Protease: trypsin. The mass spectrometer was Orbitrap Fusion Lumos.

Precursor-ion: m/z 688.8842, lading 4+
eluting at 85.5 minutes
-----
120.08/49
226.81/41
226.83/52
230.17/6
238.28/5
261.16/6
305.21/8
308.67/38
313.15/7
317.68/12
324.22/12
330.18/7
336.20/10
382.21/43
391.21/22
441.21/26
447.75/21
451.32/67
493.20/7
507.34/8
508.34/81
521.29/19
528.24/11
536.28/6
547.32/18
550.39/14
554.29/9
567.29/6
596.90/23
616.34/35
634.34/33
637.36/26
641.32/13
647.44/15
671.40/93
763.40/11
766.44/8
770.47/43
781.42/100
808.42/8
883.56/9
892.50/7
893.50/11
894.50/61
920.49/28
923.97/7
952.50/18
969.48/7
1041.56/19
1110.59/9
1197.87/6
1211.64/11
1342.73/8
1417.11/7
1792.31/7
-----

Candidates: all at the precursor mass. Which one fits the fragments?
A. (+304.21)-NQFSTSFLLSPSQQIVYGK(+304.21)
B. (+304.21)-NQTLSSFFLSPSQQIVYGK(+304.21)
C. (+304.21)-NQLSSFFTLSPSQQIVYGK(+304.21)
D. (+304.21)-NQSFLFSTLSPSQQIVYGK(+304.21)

Candidate D.

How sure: high
What each peak is: 120.08 is immonium F, 261.16 is int FL, 305.21 is whole tag, 313.15 is int PSQ, 336.20 is y3++, 441.21 is int PSQQ, 451.32 is y1, 508.34 is y2, 547.32 is b2, 554.29 is int PSQQI, 616.34 is b3-H2O, 634.34 is b3, 671.40 is y3, 763.40 is b4-H2O, 770.47 is y4, 781.42 is b4, 883.56 is y5, 894.50 is b5, 1041.56 is b6, 1110.59 is b7-H2O, 1211.64 is b8-H2O, 1342.73 is b9